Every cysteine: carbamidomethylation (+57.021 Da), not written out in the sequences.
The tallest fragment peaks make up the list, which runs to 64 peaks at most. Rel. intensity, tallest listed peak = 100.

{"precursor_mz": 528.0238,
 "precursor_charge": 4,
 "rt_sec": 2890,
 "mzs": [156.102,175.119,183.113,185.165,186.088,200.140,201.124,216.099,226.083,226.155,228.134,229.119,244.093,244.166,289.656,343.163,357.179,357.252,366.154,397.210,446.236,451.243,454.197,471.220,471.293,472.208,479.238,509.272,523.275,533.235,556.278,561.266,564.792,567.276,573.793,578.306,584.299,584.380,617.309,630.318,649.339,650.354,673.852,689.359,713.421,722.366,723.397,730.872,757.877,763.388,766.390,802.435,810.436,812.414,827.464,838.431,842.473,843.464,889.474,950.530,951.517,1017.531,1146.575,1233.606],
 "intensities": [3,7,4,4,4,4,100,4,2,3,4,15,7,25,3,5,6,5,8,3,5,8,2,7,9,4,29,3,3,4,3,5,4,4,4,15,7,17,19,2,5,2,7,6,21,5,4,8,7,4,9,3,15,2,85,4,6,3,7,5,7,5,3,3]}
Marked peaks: b6 at 479.238 | y11^2 at 617.309 | b7 at 578.306 | y14^2 at 766.390 | a6 at 451.243 | b5 at 366.154 | y13^2 at 730.872 | y1 at 175.119 | y8 at 889.474 | y12^2 at 673.852 | y14-NH3^2 at 757.877 | y6 at 689.359 | y5 at 561.266 | y4 at 446.236 | y13-NH3^2 at 722.366 | b8 at 649.339 | y9 at 1017.531 | b9 at 763.388 | y10^2 at 573.793 | y10-H2O^2 at 564.792 | int GGI at 228.134 | y11 at 1233.606 | y7 at 802.435 | y9^2 at 509.272 | b7^2 at 289.656 | y10 at 1146.575
Suggested sequence: HGGGGIVANLSEQSLKDGVDR
Est. probability: 0.99
Alternative assignments: none in contention
PTMs: none
Formula: C87H145N29O32
Error: +2.4 ppm
Explained intensity: 31%
Protein: Protein phosphatase 1 regulatory subunit 7 (Ppp1r7, Q3UM45)
Protein positions: 35-55
Stretches of unproven order: H1-G5, G18-D20
Likely also present: DINELNLPK, 2+, precursor 528.29. Ions: b2 at 229.119 | y2 at 244.166 | b3 at 343.163 | y3 at 357.252 | y4 at 471.293 | b4 at 472.208 | y5 at 584.380 | y6 at 713.421 | b7 at 812.414 | y7 at 827.464

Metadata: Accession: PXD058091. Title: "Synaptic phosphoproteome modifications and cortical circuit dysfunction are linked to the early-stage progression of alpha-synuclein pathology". Sample: Mus musculus. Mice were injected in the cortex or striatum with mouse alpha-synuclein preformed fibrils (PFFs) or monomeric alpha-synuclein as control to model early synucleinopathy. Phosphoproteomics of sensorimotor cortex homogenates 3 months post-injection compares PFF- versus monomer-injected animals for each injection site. The sample: strain: C57; material: sensorimotor cortex homogenate; treatment: alpha-synuclein preformed fibrils; time: 3 months post-injection; extract: phosphopeptide enrichment (PolyMAC). Proteolysis was carried out with trypsin. The instrument was Orbitrap Fusion Lumos, and the fragmentation method was HCD.